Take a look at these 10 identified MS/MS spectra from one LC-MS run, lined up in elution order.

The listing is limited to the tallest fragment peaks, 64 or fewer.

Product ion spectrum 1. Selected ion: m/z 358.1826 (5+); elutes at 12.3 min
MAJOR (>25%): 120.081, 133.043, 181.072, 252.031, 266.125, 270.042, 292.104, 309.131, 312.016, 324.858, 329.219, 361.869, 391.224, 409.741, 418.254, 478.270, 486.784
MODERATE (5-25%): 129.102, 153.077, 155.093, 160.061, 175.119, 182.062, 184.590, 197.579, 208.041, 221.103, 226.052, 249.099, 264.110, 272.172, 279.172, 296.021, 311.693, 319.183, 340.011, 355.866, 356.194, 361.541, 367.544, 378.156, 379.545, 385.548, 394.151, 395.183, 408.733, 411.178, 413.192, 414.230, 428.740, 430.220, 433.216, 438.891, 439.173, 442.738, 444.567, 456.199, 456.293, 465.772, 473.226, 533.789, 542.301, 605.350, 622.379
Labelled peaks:
- y(1)+, 175.12
- y(2)+, 272.17
- y(5)+, 622.38
- y(5)++, 311.69
- y(7)++, 418.25
- y(7)+++, 279.17
- y(8)++, 486.78
- y(8)+++, 324.86
- y(9)+++, 367.54
- y(10)+++, 391.22
- y(11)+++, 444.57
- b(1)+, 181.07
- b(2)+, 309.13
- b(3)+, 456.20
- y(5)-NH3+, 605.35
- y(7)-NH3++, 409.74
- y(8)-NH3++, 478.27
- y(9)-NH3++, 542.30
- b(2)-NH3+, 292.10
- b(3)-NH3+, 439.17
- a(1)+, 153.08
- internal QH, 266.13
- imm. F, 120.08
- imm. C(cam), 133.04
Plausible peptides: {"(+43.01)-HQFC(+57.02)AQHGRPPRPR": "high"}
PTMs: carbamylation on the N-terminus and carbamidomethylation on C4; Precursor error: +3.3 ppm; From protein: Ubiquitin-like modifier-activating enzyme 1 (UBA1, P22314)

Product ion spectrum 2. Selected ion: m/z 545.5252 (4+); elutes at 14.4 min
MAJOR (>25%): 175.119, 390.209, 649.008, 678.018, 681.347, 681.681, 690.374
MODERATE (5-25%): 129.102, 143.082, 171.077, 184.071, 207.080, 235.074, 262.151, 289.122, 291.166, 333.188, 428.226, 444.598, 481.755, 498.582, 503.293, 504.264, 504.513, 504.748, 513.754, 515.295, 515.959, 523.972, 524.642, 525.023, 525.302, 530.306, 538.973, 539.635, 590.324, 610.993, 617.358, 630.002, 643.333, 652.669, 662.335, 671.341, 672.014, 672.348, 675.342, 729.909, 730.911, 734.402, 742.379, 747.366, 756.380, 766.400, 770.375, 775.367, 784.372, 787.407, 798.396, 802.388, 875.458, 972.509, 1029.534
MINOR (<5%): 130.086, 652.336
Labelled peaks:
- y(1)+, 175.12
- y(2)+, 262.15
- y(3)+, 333.19
- y(4)+, 390.21
- y(5)+, 503.29
- y(6)+, 590.32
- y(9)+, 875.46
- y(10)+, 972.51
- y(11)+, 1029.53
- y(14)++, 690.37
- y(18)+++, 610.99
- y(19)+++, 630.00
- y(20)+++, 649.01
- y(21)+++, 678.02
- b(2)+, 235.07
- b(2)-CH4SO+, 171.08
- a(2)+, 207.08
Plausible peptides: {"M(+15.99)SGGGTHRPPRGPPSTSLGASR": "high"}
PTMs: oxidation on M1; Precursor error: +0.2 ppm; From protein: Unconventional myosin-If (MYO1F, O00160)

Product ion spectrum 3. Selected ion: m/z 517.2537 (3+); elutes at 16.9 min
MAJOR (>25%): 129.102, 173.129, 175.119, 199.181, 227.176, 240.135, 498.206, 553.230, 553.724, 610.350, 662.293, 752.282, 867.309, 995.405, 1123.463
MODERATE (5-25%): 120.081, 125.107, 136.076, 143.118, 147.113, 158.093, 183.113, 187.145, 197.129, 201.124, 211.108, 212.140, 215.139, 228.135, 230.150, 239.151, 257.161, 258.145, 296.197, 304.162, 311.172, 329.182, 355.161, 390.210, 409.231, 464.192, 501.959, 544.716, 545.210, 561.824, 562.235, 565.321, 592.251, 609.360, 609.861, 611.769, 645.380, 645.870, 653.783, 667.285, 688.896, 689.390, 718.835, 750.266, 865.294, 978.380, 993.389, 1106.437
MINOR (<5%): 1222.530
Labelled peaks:
- y(1)+, 175.12
- y(2)+, 304.16
- y(3)+, 464.19
- y(4)+, 592.25
- y(5)+, 752.28
- y(6)+, 867.31
- y(7)+, 995.41
- y(7)++, 498.21
- y(8)+, 1123.46
- y(8)++, 562.24
- y(9)+, 1222.53
- y(9)++, 611.77
- y(10)++, 662.29
- y(11)++, 718.84
- b(2)+, 227.18
- y(1)-NH3+, 158.09
- y(7)-NH3+, 978.38
- y(8)-NH3+, 1106.44
- y(8)-H2O++, 553.23
- y(8)-NH3++, 553.72
- y(10)-NH3++, 653.78
- a(2)+, 199.18
- internal TV-CO, 173.13
- internal TV-H2O, 183.11
- internal LT-CO, 187.15
- internal LT-H2O, 197.13
- internal TV, 201.12
- internal LT, 215.14
- internal VQ, 228.14
- internal QK, 257.16
- internal TVQ-H2O, 311.17
- internal TVQ, 329.18
Plausible peptides: {"LLTVQKDC(+57.02)QC(+57.02)ER": "high"}
PTMs: carbamidomethylation on C8 and carbamidomethylation on C10; Precursor error: +0.3 ppm; From protein: Granzyme H (GZMH, P20718)

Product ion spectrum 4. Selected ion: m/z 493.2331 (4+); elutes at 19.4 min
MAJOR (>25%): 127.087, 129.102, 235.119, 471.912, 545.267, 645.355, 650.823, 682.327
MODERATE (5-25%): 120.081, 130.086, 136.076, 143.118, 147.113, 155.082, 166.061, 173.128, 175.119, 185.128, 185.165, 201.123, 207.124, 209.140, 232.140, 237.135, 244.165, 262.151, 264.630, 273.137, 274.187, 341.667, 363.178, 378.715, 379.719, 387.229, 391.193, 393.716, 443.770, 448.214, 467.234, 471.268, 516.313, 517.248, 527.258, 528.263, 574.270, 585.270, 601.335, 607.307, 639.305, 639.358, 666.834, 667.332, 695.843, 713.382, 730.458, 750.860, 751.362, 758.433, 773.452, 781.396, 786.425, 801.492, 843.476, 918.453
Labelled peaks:
- y(1)+, 175.12
- y(2)+, 262.15
- y(3)+, 391.19
- y(4)++, 264.63
- y(5)+, 585.27
- y(6)+, 682.33
- y(6)++, 341.67
- y(7)+, 781.40
- y(8)+, 918.45
- y(9)++, 528.26
- b(2)+, 155.08
- b(5)+, 517.25
- b(6)+, 574.27
- a(2)+, 127.09
- internal PHQ, 363.18
Plausible peptides: {"GPPHQGPPM(+15.99)HHVPGHESR": "high"}
PTMs: oxidation on M9; Precursor error: -4.7 ppm; From protein: Cleavage stimulation factor subunit 2 (CSTF2, P33240)

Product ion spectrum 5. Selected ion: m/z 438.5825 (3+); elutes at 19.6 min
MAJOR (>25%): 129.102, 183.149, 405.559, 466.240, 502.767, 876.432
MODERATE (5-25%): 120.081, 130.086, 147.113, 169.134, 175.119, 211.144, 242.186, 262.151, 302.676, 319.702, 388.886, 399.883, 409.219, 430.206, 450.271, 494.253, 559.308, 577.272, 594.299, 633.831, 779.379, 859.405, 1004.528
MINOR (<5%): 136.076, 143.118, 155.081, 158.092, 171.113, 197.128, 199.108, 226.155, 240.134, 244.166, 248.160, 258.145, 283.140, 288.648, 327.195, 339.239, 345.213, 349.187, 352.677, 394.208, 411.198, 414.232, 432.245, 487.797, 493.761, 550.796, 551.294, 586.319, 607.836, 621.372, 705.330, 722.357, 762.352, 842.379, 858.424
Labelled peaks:
- y(1)+, 175.12
- y(2)+, 262.15
- y(3)+, 409.22
- y(4)+, 466.24
- y(5)+, 594.30
- y(6)+, 722.36
- y(7)+, 779.38
- y(8)+, 876.43
- y(9)+, 1004.53
- y(9)++, 502.77
- y(10)++, 559.31
- y(11)++, 607.84
- y(11)+++, 405.56
- b(2)+, 197.13
- y(1)-NH3+, 158.09
- y(5)-NH3+, 577.27
- y(5)-H2O++, 288.65
- y(6)-NH3+, 705.33
- y(6)-H2O++, 352.68
- y(7)-NH3+, 762.35
- y(8)-H2O+, 858.42
- y(8)-NH3+, 859.41
- y(8)-NH3++, 430.21
- y(9)-H2O++, 493.76
- y(9)-NH3++, 494.25
- y(10)-NH3++, 550.80
- b(4)-NH3++, 211.14
- a(2)+, 169.13
- internal PG, 155.08
- internal KP, 226.16
- internal IK, 242.19
- internal PGQ, 283.14
- internal PIK, 339.24
- internal PGQQ, 411.20
- internal PIKPGQ, 621.37
- imm. F, 120.08
- y(10)-NH3++ isotope, 551.29
Plausible peptides: {"VPIKPGQQGFSR": "high"}
PTMs: none; Precursor error: +0.4 ppm; From protein: Ena/VASP-like protein (EVL, Q9UI08)

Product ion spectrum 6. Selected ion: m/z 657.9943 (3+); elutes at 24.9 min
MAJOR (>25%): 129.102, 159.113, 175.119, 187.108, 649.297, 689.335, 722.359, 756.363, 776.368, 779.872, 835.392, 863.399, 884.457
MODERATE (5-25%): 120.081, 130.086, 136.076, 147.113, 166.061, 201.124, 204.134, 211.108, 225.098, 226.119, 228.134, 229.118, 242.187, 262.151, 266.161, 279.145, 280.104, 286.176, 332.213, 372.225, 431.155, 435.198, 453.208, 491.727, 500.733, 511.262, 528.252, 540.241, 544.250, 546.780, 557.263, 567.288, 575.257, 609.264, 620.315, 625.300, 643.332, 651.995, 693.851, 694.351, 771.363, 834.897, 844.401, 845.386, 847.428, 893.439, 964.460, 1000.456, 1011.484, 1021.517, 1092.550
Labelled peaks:
- y(1)+, 175.12
- y(2)+, 262.15
- y(4)+, 528.25
- y(6)+, 756.36
- y(7)+, 884.46
- y(8)+, 1021.52
- y(8)++, 511.26
- y(9)+, 1092.55
- y(9)++, 546.78
- y(10)++, 620.32
- y(11)++, 693.85
- y(12)++, 722.36
- y(13)++, 779.87
- y(15)++, 893.44
- b(2)+, 187.11
- b(3)+, 286.18
- y(13)-NH3++, 771.36
- y(14)-H2O++, 834.90
- y(14)-NH3++, 835.39
- b(8)-NH3+, 863.40
- a(2)+, 159.11
- precursor-H2O+++, 652.00
- internal VE-CO, 201.12
- internal VE-H2O, 211.11
- internal VQ, 228.13
- internal VE, 229.12
- internal HK, 266.16
- imm. F, 120.08
- y(11)++ isotope, 694.35
Plausible peptides: {"SVVQN(+0.98)GFFAHKVEHESR": "high"}
PTMs: deamidation on N5; Precursor error: +0.6 ppm; From protein: Arachidonate 5-lipoxygenase-activating protein (ALOX5AP, P20292)

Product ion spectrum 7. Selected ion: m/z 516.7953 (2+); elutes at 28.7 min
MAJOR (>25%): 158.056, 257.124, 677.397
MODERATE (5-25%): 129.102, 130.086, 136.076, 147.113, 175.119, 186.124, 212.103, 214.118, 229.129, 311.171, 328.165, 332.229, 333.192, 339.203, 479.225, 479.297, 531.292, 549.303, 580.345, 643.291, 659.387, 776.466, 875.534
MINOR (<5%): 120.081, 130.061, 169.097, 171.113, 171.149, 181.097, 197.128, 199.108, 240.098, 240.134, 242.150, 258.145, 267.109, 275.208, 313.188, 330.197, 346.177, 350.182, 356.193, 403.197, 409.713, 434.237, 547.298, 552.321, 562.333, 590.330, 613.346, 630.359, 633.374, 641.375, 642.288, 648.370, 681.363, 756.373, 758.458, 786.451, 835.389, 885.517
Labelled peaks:
- y(1)+, 147.11
- y(2)+, 275.21
- y(3)+, 332.23
- y(4)+, 479.30
- y(5)+, 580.35
- y(6)+, 677.40
- y(6)++, 339.20
- y(7)+, 776.47
- y(8)+, 875.53
- b(1)+, 158.06
- b(2)+, 257.12
- b(3)+, 356.19
- y(1)-H2O+, 129.10
- y(1)-NH3+, 130.09
- y(5)-H2O+, 562.33
- y(6)-H2O+, 659.39
- y(6)-H2O++, 330.20
- y(7)-H2O+, 758.46
- b(2)-NH3+, 240.10
- a(1)+, 130.06
- a(2)+, 229.13
- internal PT-CO, 171.11
- internal PT-H2O, 181.10
- internal GK, 186.12
- internal VP, 197.13
- internal PT, 199.11
- internal PTF-H2O, 328.17
- internal FGK, 333.19
- internal PTF, 346.18
- internal PTFG, 403.20
- internal TFGK, 434.24
- internal PTFGK, 531.29
- imm. F, 120.08
Plausible peptides: {"(+43.01)-NVVPTFGKK": "high"}
PTMs: carbamylation on the N-terminus; Precursor error: -0.3 ppm; From protein: Ubiquitin-like FUBI-ribosomal protein eS30 fusion protein (FAU, P62861)

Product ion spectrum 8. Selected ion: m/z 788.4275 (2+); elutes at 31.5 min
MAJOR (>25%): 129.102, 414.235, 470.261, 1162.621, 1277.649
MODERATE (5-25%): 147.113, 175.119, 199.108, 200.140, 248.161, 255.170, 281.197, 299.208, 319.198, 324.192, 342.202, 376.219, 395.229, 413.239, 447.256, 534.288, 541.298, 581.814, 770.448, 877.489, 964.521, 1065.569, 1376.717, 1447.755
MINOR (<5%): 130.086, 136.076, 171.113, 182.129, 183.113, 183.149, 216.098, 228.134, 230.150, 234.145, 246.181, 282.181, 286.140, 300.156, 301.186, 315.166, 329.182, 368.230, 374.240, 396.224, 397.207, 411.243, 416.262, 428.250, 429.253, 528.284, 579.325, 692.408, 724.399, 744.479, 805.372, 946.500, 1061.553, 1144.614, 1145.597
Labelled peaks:
- y(1)+, 175.12
- y(4)+, 416.26
- y(5)+, 579.33
- y(6)+, 692.41
- y(8)+, 877.49
- y(9)+, 964.52
- y(10)+, 1065.57
- y(11)+, 1162.62
- y(11)++, 581.81
- y(12)+, 1277.65
- y(13)+, 1376.72
- y(14)+, 1447.76
- b(2)+, 200.14
- b(3)+, 299.21
- b(4)+, 414.24
- y(11)-H2O+, 1144.61
- y(11)-NH3+, 1145.60
- b(2)-H2O+, 182.13
- b(2)-NH3+, 183.11
- b(3)-H2O+, 281.20
- b(3)-NH3+, 282.18
- b(4)-H2O+, 396.22
- b(4)-NH3+, 397.21
- internal AV, 171.11
- internal PT, 199.11
- internal AVD, 286.14
- imm. Y, 136.08
Plausible peptides: {"KAVDPTSGQLYGLAR": "high"}
PTMs: none; Precursor error: -0.8 ppm; From protein: Nuclear pore membrane glycoprotein 210 (NUP210, Q8TEM1)

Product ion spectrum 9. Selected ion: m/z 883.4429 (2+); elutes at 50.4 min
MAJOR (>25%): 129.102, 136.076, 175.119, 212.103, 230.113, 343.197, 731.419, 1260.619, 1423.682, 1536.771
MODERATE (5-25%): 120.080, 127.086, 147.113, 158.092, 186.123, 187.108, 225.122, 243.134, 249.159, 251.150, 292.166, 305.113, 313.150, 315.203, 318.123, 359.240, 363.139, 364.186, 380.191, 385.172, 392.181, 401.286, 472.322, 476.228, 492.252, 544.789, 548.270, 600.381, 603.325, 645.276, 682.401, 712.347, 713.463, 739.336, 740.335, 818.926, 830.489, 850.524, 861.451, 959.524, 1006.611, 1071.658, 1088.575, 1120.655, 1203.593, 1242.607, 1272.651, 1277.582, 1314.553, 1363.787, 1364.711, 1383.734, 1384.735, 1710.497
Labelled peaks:
- y(1)+, 147.11
- y(6)+, 731.42
- y(7)+, 830.49
- y(8)+, 959.52
- y(9)+, 1088.58
- y(9)++, 544.79
- y(10)+, 1203.59
- y(11)+, 1260.62
- y(12)+, 1423.68
- y(12)++, 712.35
- y(13)+, 1536.77
- b(2)+, 230.11
- b(3)+, 343.20
- y(1)-H2O+, 129.10
- y(11)-H2O+, 1242.61
- b(2)-H2O+, 212.10
- a(3)+, 315.20
- imm. F, 120.08
- imm. Y, 136.08
Plausible peptides: {"(+43.01)-SVLYGDEEVPRSPFK": "high"}
PTMs: carbamylation on the N-terminus; Precursor error: +1.7 ppm; From protein: Filamin-A (FLNA, P21333)

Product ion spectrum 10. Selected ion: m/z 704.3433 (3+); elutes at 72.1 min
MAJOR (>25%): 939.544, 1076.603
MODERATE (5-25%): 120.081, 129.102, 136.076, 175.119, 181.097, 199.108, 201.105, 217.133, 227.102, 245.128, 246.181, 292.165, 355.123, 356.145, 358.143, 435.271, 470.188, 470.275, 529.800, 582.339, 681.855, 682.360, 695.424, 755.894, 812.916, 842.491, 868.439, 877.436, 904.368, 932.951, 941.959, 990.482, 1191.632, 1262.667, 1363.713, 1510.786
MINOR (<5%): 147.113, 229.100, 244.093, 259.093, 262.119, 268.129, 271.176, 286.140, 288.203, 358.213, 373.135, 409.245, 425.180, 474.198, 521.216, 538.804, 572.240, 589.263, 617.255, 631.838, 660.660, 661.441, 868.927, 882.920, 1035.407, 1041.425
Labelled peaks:
- y(1)+, 175.12
- y(2)+, 288.20
- y(3)+, 435.27
- y(4)+, 582.34
- y(5)+, 695.42
- y(6)+, 842.49
- y(7)+, 939.54
- y(7)++, 470.28
- y(8)+, 1076.60
- y(8)++, 538.80
- y(9)+, 1191.63
- y(10)+, 1262.67
- y(10)++, 631.84
- y(11)+, 1363.71
- y(11)++, 682.36
- y(12)+, 1510.79
- y(12)++, 755.89
- y(13)++, 812.92
- y(14)++, 877.44
- y(15)++, 941.96
- y(16)++, 990.48
- y(16)+++, 660.66
- b(2)+, 229.10
- b(3)+, 358.14
- b(9)+, 1035.41
- y(2)-NH3+, 271.18
- y(14)-H2O++, 868.44
- y(14)-NH3++, 868.93
- y(15)-H2O++, 932.95
- a(2)+, 201.11
- internal PE-CO, 199.11
- internal PF-CO, 217.13
- internal PE, 227.10
- internal EN, 244.09
- internal PF, 245.13
- internal EE, 259.09
- internal NF, 262.12
- internal EEN-H2O, 355.12
- internal PEE, 356.15
- internal PFL, 358.21
- internal EEN, 373.14
- internal TADH, 425.18
- internal PEEN, 470.19
- internal PEENF, 617.26
- imm. F, 120.08
Plausible peptides: {"MPEENFTADHPFLFFIR": "high"}
PTMs: none; Precursor error: +4.7 ppm; From protein: Leukocyte elastase inhibitor (SERPINB1, P30740)

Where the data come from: The analysed material came from Homo sapiens. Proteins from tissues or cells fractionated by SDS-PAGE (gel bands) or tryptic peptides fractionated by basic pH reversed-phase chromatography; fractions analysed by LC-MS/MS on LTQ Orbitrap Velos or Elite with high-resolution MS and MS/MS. Sample conditions: clinical group: histologically normal; time: adult; material: natural killer cells; extract: basic reversed-phase peptide fractionation; method: basic reversed-phase fractionation, LTQ Orbitrap Elite; fraction: 11. Fragmented using HCD.